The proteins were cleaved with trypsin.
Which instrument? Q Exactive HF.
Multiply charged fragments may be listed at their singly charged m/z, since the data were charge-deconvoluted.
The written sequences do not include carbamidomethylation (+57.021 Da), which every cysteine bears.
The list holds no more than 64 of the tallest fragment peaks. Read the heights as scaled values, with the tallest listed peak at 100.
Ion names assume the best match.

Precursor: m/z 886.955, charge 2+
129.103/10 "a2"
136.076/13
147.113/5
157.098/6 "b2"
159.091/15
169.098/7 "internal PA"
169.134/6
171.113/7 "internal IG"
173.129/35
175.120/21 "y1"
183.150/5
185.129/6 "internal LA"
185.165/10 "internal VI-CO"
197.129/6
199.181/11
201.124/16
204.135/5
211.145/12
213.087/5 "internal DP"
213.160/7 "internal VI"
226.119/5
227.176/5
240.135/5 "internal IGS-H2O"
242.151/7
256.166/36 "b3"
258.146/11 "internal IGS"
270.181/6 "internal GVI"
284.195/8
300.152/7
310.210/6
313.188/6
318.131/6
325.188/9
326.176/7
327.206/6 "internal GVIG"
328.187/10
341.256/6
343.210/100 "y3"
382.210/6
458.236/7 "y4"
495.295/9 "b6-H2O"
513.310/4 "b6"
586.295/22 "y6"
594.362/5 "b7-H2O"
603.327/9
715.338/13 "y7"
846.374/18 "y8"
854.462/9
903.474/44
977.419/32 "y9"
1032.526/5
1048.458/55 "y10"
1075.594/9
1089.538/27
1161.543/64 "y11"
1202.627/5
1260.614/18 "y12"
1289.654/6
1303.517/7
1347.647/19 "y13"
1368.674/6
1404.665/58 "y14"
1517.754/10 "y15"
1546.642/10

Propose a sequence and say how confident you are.
1) VGVIGSVLAMMEGADPAR - high, 99%

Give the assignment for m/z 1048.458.
The ion y10 accounts for m/z 1048.458: the last 10 residues (AMMEGADPAR), charge 1+.

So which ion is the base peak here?
It is y3 at m/z 343.210: the last 3 residues (PAR), charge 1+.

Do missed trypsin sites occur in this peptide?
None present.